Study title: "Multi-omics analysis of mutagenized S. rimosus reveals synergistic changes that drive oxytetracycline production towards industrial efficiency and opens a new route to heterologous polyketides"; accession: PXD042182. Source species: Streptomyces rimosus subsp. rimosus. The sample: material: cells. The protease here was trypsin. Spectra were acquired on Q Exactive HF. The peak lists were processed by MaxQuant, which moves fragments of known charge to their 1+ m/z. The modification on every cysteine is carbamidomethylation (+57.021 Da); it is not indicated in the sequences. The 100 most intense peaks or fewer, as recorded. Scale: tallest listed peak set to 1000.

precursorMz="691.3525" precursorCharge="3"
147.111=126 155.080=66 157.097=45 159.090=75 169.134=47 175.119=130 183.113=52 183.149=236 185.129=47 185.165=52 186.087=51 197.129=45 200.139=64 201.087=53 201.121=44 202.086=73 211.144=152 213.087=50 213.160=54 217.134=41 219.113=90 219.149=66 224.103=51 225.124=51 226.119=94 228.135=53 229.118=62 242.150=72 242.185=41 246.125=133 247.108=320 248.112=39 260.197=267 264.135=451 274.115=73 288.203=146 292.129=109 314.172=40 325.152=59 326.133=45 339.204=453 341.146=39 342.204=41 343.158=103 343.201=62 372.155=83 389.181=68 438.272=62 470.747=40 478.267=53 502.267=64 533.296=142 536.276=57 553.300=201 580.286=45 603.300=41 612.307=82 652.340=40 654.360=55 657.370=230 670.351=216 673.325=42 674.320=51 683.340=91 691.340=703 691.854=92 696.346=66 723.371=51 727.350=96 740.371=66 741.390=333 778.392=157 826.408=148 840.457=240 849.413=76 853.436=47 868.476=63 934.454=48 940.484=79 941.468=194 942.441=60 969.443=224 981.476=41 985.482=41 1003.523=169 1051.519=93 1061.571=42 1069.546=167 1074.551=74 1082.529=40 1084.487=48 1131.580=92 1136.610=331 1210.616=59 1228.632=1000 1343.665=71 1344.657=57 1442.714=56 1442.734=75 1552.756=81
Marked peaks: 1228.63 y12, 339.20 internal PLQ, 264.14 a2, 741.39 y7, 260.20 y2, 840.46 y8, 183.15 internal PL-CO, 670.35 y6, 553.30 internal PLQVD, 941.47 b8, 1003.52 y9, 1069.55 b10, 211.14 internal PL, 826.41 b7-H2O, 533.30 y5, 147.11 y1, 292.13 b2, 226.12 internal PGA, 1051.52 b10-H2O, 1131.58 y11, 372.16 b3-NH3, 612.31 b5-H2O, 1552.76 y15-H2O, 849.41 b16 2+, 1442.73 y14, 1074.55 y10, 274.12 b2-H2O, 242.15 internal LQ, 1343.67 y13, 389.18 b3, 502.27 b4, 200.14 internal QV-CO, 438.27 internal PLQV, 229.12 internal DL, 1210.62 y12-H2O, 228.14 internal QV, 723.37 y7-H2O, 213.09 internal DP, 981.48 b9-NH3, 242.19 y2-H2O, 652.34 y6-H2O, 341.15 internal DPGA
Top candidate: QYPLQVDPGAYVAHTGDLK
How sure: 99%
Formula: C94H142N24O29; Monoisotopic mass: 2071.0375 Da; Precursor mass error: -0.9 ppm; Bonds covered: 16 of 18; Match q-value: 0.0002; From protein: AIM24 family protein (SRIMR7_12390, A0ABY3YY18); Protein's organism: Streptomyces rimosus; Measured neutral mass: 2071.036 Da; Order not fixed by the main ion series: Q1-Y2, T15-G16